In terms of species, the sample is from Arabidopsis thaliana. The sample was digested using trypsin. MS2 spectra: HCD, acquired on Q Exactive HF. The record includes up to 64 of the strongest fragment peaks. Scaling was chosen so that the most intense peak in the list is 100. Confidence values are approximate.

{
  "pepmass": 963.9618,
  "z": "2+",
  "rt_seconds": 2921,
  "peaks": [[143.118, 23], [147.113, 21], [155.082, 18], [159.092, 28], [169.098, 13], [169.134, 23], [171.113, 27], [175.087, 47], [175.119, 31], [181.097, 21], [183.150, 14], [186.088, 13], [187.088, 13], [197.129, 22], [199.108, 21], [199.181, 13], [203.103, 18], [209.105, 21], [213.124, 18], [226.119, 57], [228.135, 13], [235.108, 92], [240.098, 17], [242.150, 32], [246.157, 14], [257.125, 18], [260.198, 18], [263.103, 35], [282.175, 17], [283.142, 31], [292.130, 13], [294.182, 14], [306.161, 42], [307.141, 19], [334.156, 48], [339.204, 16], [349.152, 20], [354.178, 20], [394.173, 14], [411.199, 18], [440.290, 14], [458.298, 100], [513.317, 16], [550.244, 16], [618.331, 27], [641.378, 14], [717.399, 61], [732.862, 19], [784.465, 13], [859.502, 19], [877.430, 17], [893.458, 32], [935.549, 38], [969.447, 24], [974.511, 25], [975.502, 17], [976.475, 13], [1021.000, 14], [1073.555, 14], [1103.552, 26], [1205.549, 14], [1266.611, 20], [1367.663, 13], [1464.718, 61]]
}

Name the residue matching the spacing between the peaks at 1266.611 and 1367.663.
The difference is 101.052, which corresponds to threonine (T), residue mass 101.048.

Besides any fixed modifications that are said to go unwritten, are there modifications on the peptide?
Affirmative: carbamidomethylation on C9.

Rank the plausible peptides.
FWEPTYEDC(+57.02)LNLIAR, 99%

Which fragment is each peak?
159.092 = imm(W), 175.119 = y1, 246.157 = y2, 306.161 = a2, 334.156 = b2, 732.862 = y12++, 974.511 = y8, 1103.552 = y9, 1266.611 = y10, 1367.663 = y11, 1464.718 = y12

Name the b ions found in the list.
b2.

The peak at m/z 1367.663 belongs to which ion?
m/z 1367.663, ion y11, the last 11 residues (TYEDCLNLIAR), charge 1+.

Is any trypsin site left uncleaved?
There are none.

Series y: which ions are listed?
y1, y2, y8, y9, y10, y11 and y12.